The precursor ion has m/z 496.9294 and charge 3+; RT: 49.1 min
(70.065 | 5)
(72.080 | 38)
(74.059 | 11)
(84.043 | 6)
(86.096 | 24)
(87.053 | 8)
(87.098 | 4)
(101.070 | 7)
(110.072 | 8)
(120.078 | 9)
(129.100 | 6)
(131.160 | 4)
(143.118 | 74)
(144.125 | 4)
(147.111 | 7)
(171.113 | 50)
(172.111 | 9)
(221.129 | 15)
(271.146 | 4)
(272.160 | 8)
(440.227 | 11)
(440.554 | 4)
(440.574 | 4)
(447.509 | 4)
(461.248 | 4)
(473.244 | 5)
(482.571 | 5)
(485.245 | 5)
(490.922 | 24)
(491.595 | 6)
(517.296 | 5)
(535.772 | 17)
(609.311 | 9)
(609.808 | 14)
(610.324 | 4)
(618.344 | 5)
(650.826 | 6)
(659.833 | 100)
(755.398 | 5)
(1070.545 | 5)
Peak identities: 659.833 (y12^2), 143.118 (a2), 171.113 (b2), 72.080 (immonium V), 490.922 (p-H2O^3), 86.096 (immonium L/I), 535.772 (y10^2), 74.059 (y1^2), 440.227 (y12^3), 609.311 (y11^2), 110.072 (immonium H), 272.160 (b3), 147.111 (y1), 84.043 (immonium E-H2O), 650.826 (y12-H2O^2), 755.398 (y7), 473.244 (y13^3), 1070.545 (y10), 517.296 (y5), 618.344 (y6), 87.098 (immonium L/I isotope)
ID: AVTFSDLHTEAGLK
Estimated confidence: 0.99
PTMs: none
Backbone bonds with an ion: 8 of 13
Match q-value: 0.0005
Precursor neutral mass: 1487.766 Da

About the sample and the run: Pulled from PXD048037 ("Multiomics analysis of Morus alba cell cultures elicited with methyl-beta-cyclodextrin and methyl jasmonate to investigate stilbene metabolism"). Sample origin: Morus alba. Experimental condition: material: suspension culture cells; extract: total protein, phenol extraction, tryptic digest; time: 72 h. Enzyme: trypsin. For these measurements the instrument was 6550 iFunnel Q-TOF LC/MS and fragmentation was done by CID.